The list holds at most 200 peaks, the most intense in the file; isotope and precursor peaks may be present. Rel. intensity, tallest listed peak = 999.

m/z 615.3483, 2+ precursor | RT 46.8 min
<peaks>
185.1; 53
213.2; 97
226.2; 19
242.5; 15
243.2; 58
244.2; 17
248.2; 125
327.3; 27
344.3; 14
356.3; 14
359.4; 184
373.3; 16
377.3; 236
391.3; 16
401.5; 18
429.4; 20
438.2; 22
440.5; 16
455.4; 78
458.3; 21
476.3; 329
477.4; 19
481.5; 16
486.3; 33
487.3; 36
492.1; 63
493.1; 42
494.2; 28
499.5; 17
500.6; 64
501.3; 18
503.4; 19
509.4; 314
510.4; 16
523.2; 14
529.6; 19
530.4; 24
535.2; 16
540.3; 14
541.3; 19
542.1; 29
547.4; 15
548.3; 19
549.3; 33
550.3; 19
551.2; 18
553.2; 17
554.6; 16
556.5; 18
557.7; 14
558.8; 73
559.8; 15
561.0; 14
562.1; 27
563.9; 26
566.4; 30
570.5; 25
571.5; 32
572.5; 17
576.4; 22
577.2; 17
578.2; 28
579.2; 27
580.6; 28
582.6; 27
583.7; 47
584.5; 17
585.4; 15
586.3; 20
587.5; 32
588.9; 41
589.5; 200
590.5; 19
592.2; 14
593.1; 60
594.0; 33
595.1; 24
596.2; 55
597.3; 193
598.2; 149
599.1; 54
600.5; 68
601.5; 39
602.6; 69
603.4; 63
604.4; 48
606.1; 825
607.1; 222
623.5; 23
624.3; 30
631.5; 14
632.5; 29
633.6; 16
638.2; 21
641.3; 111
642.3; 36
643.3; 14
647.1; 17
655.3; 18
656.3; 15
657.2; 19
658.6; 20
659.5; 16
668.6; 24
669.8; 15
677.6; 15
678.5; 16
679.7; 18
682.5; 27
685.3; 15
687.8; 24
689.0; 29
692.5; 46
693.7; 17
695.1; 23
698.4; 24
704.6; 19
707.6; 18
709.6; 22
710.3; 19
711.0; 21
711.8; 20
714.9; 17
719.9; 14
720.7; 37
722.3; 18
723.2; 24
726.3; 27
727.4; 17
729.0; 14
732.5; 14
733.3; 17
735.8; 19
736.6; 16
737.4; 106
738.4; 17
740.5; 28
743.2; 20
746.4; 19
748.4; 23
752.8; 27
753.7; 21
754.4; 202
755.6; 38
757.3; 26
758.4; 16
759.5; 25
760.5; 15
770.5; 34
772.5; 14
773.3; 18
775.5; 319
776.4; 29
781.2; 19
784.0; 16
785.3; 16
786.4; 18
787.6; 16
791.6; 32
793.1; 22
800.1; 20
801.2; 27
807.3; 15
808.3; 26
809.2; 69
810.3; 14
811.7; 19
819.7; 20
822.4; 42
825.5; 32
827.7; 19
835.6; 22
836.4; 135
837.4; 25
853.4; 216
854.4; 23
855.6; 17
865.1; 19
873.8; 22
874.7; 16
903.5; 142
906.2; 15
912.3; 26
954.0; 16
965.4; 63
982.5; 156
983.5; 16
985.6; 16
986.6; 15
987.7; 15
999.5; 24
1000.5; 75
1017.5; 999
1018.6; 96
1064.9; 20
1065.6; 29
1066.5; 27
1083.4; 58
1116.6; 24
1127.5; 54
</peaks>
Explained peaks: 248.2 (y2 +TK), 377.3 (y3 +E), 476.3 (y4 +V), 589.5 (y5 +I), 775.5 (y6 +W), 903.5 (y7 +Q), 1017.5 (y8 +N), 509.4 (y8 2+), 1116.6 (y9 +V), 213.2 (b2 +IV), 327.3 (b3 +N), 455.4 (b4 +Q), 641.3 (b5 +W), 754.4 (b6 +I), 853.4 (b7 +V), 982.5 (b8 +E), 359.4 (y3-H2O), 438.2 (b4-NH3), 624.3 (b5-NH3), 737.4 (b6-NH3), 835.6 (b7-H2O), 836.4 (b7-NH3), 1065.6 (b9-H2O), 185.1 (a2), 606.1 (precursor-H2O 2+), 477.4 (y4 iso1), 590.5 (y5 iso1), 642.3 (b5 iso1), 738.4 (b6-NH3 iso1), 776.4 (y6 iso1), 837.4 (b7-NH3 iso1), 854.4 (b7 iso1), 983.5 (b8 iso1), 1018.6 (y8 iso1)
Shortlist:
- IVNQWIVETK (secure, 99%)
Molecular formula: C57H92N14O16 | Theoretical neutral mass: 1228.6816 Da | Share of listed intensity explained: 53% | Backbone bonds with an ion: 8 of 9 | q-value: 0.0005 | Precursor neutral mass: 1228.682 Da | Order not shown by the fragments: T9-K10

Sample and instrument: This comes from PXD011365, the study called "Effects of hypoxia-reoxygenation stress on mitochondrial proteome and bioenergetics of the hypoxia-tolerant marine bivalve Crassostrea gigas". Organism: Magallana gigas. Recorded for this sample: material: gill mitochondria. Proteins were subjected to digestion with trypsin. The technique used to fragment the peptides was CID. The fragment scans are low resolution (about ±0.5 m/z).